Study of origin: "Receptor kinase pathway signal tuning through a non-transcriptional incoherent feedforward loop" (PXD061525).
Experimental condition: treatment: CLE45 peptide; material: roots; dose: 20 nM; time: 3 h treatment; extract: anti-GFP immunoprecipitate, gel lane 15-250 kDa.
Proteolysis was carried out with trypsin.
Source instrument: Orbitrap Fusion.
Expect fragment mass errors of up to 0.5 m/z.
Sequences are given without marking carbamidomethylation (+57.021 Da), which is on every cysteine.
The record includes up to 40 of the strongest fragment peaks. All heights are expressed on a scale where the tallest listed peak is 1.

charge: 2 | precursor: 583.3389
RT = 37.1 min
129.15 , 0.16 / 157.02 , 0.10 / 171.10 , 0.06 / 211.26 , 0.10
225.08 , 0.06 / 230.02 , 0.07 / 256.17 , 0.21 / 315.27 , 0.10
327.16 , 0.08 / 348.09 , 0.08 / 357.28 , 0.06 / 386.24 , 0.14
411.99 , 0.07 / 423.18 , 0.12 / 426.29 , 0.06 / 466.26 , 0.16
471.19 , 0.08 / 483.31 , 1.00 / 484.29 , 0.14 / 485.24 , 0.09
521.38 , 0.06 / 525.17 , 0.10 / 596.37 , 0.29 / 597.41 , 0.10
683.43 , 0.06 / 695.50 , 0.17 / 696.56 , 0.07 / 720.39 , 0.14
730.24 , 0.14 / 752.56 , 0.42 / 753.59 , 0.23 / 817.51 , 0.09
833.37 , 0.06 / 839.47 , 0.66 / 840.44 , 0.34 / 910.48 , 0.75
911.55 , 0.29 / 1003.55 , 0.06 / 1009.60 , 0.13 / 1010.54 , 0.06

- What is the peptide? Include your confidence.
  1) GVVASGVLPPNR	99%

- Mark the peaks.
  483.31 = y4, 910.48 = y9, 839.47 = y8, 752.56 = y7, 840.44 = y8 M+1, 596.37 = y5, 911.55 = y9 M+1, 753.59 = y7 M+1, 256.17 = b3, 695.50 = y6, 129.15 = a2, 466.26 = y4-17, 386.24 = y3, 484.29 = y4 M+1, 1009.60 = y10, 597.41 = y5 M+1, 157.02 = b2, 471.19 = b6, 327.16 = b4, 348.09 = y6^2, 696.56 = y6 M+1, 1010.54 = y10 M+1, 683.43 = b8

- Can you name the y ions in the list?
  y3, y4, y5, y6, y7, y8, y9 and y10.

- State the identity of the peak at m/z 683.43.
  Identity of m/z 683.43: b8 - the first 8 residues (GVVASGVL), charge 1+.

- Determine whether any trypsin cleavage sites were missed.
  It has none.

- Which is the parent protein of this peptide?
  Pyrroline-5-carboxylate reductase (PROC1, P54904), residues 28 to 39; the same sequence is also encoded elsewhere (other genes: 19).